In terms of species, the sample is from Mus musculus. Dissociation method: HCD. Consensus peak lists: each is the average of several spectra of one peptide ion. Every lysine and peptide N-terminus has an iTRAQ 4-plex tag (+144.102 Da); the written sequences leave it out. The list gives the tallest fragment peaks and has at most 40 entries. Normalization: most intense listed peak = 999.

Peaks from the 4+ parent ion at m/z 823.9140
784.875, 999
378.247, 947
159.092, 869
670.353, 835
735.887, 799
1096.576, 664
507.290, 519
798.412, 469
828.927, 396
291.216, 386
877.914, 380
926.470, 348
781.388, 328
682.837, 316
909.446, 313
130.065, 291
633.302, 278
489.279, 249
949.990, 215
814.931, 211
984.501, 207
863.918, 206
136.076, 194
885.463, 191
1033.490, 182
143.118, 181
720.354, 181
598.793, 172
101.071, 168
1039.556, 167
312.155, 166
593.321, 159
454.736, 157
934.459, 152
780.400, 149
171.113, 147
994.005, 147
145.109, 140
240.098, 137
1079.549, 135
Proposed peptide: IS[Phospho]GSRTLEQSVGEWLESIGLQQYESK
Confidence: 50%
Could also be: ISGS[Phospho]RTLEQSVGEWLESIGLQQYESK, probability 30%; ISGSRT[Phospho]LEQSVGEWLESIGLQQYESK, probability 10%; ISGSRTLEQS[Phospho]VGEWLESIGLQQYESK, probability 5%
Protein: Ankyrin repeat and SAM domain-containing protein 1A (Anks1a, P59672); Organism: Mus musculus
What each peak is under the best match:
101.071  imm. Q
136.076  imm. Y
143.118  internal IG-CO
145.109  tag ion
159.092  imm. W
171.113  internal IG
291.216  y1
378.247  y2
454.736  y6-H2O++
489.279  y3-H2O
507.290  y3
593.321  b10-H3PO4++
598.793  b9++
633.302  b10-H2O++
670.353  y4
682.837  b11-H2O++
720.354  b12++
735.887  b13-H3PO4++
780.400  y5-H2O
781.388  y5-NH3
784.875  b13++
798.412  y5
828.927  b14-H3PO4++
877.914  b14++
885.463  b15-H3PO4++
909.446  y6-NH3
926.470  y6
934.459  b15++
949.990  b16-H3PO4++
1033.490  b17-H2O++
1039.556  y7
1079.549  y8-NH3
1096.576  y8